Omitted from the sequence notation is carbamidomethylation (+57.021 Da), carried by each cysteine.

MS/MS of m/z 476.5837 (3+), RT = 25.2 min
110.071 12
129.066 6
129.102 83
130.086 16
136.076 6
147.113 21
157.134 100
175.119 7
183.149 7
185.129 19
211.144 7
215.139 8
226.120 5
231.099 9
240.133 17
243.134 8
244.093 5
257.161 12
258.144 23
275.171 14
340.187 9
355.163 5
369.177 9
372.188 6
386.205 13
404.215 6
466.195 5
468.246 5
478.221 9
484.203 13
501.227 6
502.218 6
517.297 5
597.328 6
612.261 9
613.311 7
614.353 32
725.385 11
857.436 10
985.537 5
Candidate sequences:
1. ALEEKDQPLEQK	99%
Chemical formula: C61H102N16O23; Theoretical neutral mass: 1426.7304 Da; Explained intensity: 81%; Cleavages seen: 8 of 11; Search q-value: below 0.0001; Taxon: Oryctolagus cuniculus; Measured neutral mass: 1426.729 Da; Residues the ladder does not order: A1-L2, D6-Q7
Ions assigned: y1-H2O (129.102), y1-NH3 (130.086), y1 (147.113), a2 (157.134), int(PL-CO) (183.149), b2 (185.129), int(PL) (211.144), int(LE-CO) (215.139), int(QP) (226.120), int(LE) (243.134), int(DQ) (244.093), y2-H2O (257.161), y2-NH3 (258.144), y2 (275.171), int(PLE) (340.187), int(KDQ) (372.188), y3-H2O (386.205), y3 (404.215), int(QPLE) (468.246), int(EKDQ) (501.227), int(EEKD) (502.218), y4 (517.297), y5-NH3 (597.328), y10-H2O²⁺ (613.311), y5 (614.353), y6-NH3 (725.385), y7 (857.436), y8 (985.537)

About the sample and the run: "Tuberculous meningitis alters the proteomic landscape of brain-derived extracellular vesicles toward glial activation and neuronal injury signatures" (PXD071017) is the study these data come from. Origin (species): Oryctolagus cuniculus. The sample: material: brain-derived extracellular vesicles. For digestion, trypsin was used. The data come from Orbitrap Exploris 240.